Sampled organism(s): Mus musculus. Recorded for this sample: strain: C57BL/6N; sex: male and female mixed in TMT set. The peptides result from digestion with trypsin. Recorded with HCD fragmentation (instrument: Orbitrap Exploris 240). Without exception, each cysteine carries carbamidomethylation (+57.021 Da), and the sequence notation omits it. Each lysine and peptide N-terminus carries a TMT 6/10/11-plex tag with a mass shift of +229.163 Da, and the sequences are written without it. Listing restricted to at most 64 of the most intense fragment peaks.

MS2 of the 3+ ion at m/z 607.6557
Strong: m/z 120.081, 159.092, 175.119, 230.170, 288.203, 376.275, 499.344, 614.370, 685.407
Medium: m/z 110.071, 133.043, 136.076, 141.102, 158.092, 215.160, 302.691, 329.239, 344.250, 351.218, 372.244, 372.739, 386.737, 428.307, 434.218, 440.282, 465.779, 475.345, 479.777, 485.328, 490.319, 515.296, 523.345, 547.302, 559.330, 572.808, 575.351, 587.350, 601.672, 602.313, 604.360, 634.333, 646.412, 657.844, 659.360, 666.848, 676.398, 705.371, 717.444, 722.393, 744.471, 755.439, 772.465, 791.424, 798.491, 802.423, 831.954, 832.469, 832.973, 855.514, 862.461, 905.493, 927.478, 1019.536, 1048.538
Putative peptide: VVAFSGDNPASLAGMR [almost certain]
Precursor error: -0.0 ppm
Explained intensity: 30%
Protein's organism: Mus musculus
Precursor neutral mass: 1819.945 Da
Order taken from the database: S5-D7, A13-M15
Peak labels:
cleaved tag: 230.170
immonium F: 120.081
y1: 175.119
b3: 499.344
y6: 634.333
y8: 802.423
b7: 905.493
b4: 646.412
y4: 434.218
y7: 705.371
b2: 428.307
b1: 329.239
y1-NH3: 158.092
b8: 1019.536
y5: 547.302
Likely co-fragmented peptide: AALEALGSCLNNK/3 at m/z 607.01, with b2 372.244, y1 376.275, b3 485.328, y2 490.319, y3 604.360, b4 614.370, b5 685.407, y4 717.444, b6 798.491, b7 855.514